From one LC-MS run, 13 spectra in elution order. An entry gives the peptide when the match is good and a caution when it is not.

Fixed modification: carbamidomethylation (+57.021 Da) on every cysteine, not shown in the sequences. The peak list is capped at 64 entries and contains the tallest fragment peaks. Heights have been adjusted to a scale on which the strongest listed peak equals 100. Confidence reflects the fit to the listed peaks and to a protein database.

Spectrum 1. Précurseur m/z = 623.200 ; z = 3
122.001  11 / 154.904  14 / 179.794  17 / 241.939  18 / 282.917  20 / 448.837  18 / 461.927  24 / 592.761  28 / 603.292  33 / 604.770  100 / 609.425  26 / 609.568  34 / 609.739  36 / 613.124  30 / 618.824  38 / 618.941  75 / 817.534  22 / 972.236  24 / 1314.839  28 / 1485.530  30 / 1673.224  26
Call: unassigned

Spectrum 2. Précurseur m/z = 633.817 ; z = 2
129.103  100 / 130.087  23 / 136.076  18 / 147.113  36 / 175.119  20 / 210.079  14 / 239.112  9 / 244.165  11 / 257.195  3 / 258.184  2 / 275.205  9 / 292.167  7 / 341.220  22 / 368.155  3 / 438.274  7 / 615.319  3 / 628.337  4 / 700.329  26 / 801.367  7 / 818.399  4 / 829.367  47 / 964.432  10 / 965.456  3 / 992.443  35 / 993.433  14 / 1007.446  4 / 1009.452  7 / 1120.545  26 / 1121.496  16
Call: IADREDEYKK
Est. probability: 0.65
Alternatives: something unlisted (0.35)
What each peak is:
y1 147.113
y2 275.205
y3 438.274
b6 700.329
b7 829.367
b8 992.443
b9 1120.545
y1-18 129.103
y1-17 130.087
y2-17 258.184
internal YK 292.167
Y immonium 136.076

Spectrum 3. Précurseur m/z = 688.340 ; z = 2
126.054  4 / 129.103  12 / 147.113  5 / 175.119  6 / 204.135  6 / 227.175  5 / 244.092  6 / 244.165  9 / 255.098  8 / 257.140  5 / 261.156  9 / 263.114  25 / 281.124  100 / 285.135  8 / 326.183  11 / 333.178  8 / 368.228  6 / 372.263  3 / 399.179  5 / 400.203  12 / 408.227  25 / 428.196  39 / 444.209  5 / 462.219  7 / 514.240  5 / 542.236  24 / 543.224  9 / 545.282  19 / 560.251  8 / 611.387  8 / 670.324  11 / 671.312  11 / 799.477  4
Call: none found

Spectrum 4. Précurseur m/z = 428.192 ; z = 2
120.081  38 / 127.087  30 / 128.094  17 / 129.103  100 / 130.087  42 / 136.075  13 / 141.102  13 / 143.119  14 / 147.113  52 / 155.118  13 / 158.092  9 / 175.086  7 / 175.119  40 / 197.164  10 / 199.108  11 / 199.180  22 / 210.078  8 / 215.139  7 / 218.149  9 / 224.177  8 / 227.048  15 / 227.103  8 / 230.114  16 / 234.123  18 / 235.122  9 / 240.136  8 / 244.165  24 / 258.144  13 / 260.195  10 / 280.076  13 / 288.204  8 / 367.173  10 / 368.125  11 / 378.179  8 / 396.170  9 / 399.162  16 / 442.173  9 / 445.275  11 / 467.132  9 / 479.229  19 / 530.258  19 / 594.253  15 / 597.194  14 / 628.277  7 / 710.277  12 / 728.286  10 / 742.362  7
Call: unidentified

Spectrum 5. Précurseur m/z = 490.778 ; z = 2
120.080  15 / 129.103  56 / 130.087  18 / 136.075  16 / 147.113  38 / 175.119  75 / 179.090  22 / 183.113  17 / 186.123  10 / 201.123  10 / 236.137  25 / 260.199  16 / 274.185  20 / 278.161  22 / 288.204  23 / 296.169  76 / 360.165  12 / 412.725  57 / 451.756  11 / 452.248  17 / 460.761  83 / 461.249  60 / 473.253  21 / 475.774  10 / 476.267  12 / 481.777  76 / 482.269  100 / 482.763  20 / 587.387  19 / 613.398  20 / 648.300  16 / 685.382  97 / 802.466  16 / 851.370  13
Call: none found

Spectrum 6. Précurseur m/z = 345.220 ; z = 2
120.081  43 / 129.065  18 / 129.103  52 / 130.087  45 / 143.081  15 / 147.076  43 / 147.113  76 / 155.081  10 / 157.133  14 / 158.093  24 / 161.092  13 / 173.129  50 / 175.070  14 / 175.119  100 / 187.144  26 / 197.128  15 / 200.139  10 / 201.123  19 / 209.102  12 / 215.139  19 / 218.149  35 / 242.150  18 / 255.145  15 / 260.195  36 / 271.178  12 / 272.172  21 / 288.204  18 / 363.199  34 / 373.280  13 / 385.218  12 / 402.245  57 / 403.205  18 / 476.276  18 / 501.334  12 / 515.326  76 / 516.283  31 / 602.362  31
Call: unknown

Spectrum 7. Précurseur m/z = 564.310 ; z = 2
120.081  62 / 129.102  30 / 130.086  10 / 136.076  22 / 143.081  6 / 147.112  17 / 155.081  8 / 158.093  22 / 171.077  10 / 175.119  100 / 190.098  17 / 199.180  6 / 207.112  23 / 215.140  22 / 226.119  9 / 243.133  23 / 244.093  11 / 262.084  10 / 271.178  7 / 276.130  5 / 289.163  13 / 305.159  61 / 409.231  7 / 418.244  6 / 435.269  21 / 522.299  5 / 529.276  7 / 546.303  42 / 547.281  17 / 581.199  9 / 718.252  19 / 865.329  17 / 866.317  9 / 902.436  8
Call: no peptide assigned

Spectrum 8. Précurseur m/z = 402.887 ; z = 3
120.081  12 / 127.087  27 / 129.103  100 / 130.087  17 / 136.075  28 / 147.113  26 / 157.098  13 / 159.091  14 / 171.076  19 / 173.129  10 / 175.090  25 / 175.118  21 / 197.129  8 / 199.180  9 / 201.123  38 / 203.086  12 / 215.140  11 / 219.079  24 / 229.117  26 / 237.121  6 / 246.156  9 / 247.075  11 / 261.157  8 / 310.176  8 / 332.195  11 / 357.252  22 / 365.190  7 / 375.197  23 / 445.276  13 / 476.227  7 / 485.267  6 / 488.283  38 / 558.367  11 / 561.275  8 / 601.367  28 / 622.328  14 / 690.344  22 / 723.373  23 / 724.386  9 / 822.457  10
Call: KEYLQGLEAR
Est. probability: 0.75
Alternatives: something unlisted (0.25)
What each peak is:
y1 175.118
y2 246.156
y3 375.197
y4 488.283
Y immonium 136.075

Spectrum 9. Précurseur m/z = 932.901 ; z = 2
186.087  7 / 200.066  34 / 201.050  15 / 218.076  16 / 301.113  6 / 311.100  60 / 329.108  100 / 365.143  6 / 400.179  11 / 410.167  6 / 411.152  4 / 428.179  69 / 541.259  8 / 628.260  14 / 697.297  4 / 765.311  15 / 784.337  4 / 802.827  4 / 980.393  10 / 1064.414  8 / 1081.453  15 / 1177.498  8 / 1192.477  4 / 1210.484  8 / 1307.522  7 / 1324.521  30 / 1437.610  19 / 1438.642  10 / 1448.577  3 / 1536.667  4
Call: no peptide assigned

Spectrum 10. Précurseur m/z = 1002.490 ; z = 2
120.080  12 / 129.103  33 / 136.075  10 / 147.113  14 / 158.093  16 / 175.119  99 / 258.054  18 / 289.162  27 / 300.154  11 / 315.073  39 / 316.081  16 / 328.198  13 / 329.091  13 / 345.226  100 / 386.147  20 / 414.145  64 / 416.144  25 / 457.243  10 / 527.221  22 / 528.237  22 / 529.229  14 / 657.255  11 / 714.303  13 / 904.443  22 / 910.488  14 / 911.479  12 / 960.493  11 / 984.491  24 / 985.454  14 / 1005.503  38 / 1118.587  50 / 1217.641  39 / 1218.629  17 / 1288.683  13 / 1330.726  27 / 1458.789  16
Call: EGCQAQLVITGTTLQDGGR
Est. probability: 0.90
Elemental formula: C81H138N26O31S | Residues the ladder does not order: E1-A5, G11-D16
What each peak is:
y1 175.119
y3 289.162
y9 904.443
y10 1005.503
y11 1118.587
y12 1217.641
y13 1330.726
y14 1458.789
y1-17 158.093
b3-18 329.091

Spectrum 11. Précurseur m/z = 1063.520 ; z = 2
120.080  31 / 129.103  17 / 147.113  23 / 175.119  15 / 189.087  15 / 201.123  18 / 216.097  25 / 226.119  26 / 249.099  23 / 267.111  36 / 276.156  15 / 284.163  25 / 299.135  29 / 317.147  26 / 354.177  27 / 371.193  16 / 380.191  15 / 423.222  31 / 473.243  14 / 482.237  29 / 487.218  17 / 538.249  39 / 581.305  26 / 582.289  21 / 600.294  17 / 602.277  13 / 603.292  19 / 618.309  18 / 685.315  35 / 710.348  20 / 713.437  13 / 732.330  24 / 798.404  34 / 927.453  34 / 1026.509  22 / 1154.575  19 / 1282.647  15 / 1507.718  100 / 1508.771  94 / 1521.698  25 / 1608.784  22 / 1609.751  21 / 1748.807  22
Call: unidentified

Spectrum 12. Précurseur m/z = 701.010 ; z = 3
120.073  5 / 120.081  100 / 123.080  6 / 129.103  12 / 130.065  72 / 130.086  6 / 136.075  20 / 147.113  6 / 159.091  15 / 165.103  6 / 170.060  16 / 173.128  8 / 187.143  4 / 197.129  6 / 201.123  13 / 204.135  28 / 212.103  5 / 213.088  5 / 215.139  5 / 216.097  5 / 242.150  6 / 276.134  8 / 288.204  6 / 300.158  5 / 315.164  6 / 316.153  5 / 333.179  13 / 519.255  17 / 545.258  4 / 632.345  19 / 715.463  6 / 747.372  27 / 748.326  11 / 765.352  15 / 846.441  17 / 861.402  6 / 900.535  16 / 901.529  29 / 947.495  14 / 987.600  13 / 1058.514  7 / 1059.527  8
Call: not identified

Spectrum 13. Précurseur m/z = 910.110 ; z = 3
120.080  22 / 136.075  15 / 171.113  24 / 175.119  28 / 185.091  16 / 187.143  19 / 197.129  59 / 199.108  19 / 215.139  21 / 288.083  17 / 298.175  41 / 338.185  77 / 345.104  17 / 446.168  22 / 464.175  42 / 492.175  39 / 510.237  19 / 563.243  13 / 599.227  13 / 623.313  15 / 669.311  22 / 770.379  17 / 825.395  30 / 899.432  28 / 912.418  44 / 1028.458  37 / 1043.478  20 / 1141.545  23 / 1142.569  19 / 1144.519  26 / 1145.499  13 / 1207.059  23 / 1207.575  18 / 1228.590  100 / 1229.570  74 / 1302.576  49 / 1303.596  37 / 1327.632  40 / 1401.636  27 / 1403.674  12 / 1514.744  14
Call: unassigned

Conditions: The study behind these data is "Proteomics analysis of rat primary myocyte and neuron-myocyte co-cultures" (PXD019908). Organism of origin: Rattus norvegicus. The study asks how sympathetic neurons affect cardiomyocyte network dynamics and conduction, using neonatal rat cardiomyocyte monocultures and sympathetic stellate neuron–cardiomyocyte co-cultures. Label-free proteomics compared co-cultures with myocyte monocultures. Only the co-culture runs are in this set. Sample conditions: material: neonatal cardiomyocyte and sympathetic neuron co-culture cells; treatment: co-culture with sympathetic stellate neurons. The digest was prepared with trypsin. Mass spectrometer used: Q Exactive.